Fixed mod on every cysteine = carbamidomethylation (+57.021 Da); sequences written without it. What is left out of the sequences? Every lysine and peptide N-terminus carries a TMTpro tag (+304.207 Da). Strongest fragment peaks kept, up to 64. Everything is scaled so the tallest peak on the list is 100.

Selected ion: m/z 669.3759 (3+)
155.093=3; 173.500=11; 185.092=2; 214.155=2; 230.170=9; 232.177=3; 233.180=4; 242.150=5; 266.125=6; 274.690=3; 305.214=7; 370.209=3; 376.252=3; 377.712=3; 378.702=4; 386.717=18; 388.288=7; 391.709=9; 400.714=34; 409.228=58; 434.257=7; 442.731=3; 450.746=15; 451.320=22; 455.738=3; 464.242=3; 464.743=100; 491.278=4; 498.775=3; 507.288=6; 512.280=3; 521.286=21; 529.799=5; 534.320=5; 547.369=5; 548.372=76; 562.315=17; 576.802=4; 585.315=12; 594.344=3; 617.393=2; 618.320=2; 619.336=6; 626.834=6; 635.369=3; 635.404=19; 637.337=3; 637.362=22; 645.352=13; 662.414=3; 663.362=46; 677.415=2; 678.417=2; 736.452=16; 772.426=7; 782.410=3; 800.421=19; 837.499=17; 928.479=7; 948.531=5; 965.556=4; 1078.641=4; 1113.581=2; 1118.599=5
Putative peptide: EGATHQLQTTSPK (0.99)
Chemical formula: C74[13C]14H146N20[15N]4O28
Theoretical neutral mass: 2005.1089 Da
Observed mass: 2005.106 Da
Residues the ladder does not order: none
Ion assignments:
internal-SP: 185.09
internal-QL-CO: 214.16
internal-QL: 242.15
internal-HQ: 266.13
y2++: 274.69
cleaved tag: 305.21
internal-QLQ: 370.21
b5-H2O++: 391.71
b5++: 400.71
b1: 434.26
y1: 451.32
b6-H2O++: 455.74
b6++: 464.74
b2: 491.28
b7-H2O++: 512.28
b7++: 521.29
a3: 534.32
y2: 548.37
b3: 562.32
b8-NH3++: 576.80
b8++: 585.32
y3-H2O: 617.39
b9-H2O++: 626.83
a4: 635.37
y3: 635.40
b4-H2O: 645.35
b4: 663.36
y4: 736.45
a5: 772.43
b5-H2O: 782.41
b5: 800.42
y5: 837.50
b6: 928.48
y6-NH3: 948.53
y6: 965.56
y7: 1078.64

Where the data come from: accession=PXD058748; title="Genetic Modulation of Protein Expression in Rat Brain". Sample source (organism): Rattus norvegicus. The proteins were cleaved with trypsin. These are HCD spectra acquired on Orbitrap Fusion.